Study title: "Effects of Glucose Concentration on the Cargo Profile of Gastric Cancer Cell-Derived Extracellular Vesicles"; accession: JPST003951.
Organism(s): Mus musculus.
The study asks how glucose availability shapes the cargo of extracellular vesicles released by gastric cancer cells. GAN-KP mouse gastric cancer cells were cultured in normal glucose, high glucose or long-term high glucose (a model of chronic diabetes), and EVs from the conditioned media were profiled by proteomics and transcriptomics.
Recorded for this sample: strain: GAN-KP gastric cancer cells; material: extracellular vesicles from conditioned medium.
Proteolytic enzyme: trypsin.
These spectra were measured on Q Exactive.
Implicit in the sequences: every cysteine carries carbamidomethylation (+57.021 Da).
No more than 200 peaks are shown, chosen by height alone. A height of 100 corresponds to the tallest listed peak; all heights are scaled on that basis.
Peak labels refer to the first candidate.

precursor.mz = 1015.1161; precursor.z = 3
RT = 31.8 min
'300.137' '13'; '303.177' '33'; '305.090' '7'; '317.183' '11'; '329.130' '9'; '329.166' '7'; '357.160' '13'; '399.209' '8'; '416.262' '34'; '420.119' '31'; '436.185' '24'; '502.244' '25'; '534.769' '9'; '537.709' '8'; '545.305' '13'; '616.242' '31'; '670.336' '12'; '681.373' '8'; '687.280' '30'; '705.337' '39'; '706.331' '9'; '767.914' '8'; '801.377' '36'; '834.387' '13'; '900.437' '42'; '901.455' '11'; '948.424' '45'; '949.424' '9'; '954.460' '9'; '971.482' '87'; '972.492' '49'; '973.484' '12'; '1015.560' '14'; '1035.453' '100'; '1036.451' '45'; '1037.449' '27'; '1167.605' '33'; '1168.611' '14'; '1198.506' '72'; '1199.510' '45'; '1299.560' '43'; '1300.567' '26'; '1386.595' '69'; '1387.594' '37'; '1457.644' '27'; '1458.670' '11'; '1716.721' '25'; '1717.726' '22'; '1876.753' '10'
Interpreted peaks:
300.14 int. PAM
303.18 y2
305.09 int. CGS
329.13 int. CPA
357.16 int. VCP
399.21 int. PAMV
416.26 y3
420.12 int. CGSD
502.24 b4
534.77 b10++
545.31 y4
616.24 int. PVCGSD
670.34 b6
705.34 y5
801.38 b7
834.39 y6
900.44 b8
948.42 y7
949.42 y7 13C
954.46 b9-NH3
971.48 b9
972.49 b9 13C
1035.45 y8
1036.45 y8 13C
1037.45 y8 13C2
1167.61 b11
1168.61 b11 13C
1198.51 y9
1199.51 y9 13C
1299.56 y10
1300.57 y10 13C
1386.60 y11
1387.59 y11 13C
1457.64 y12
1716.72 y15
1717.73 y15 13C
1876.75 y16
Candidate sequences:
#1 KNVCPAMVAPVCGSDASTYSNECELQR: 99%
Modified residues: only the fixed ones
Molecular formula: C123H199N37O45S4
Mass error: -1.3 ppm
Intensity explained: 88%
Backbone bonds with an ion: 19 of 26
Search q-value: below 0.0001
Source protein: Agrin (Agrn, A2ASQ1)
Protein positions: 94-120
Precursor neutral mass: 3042.326 Da
Order not shown by the fragments: K1-C4, P5-A6, G13-D15, Q26-R27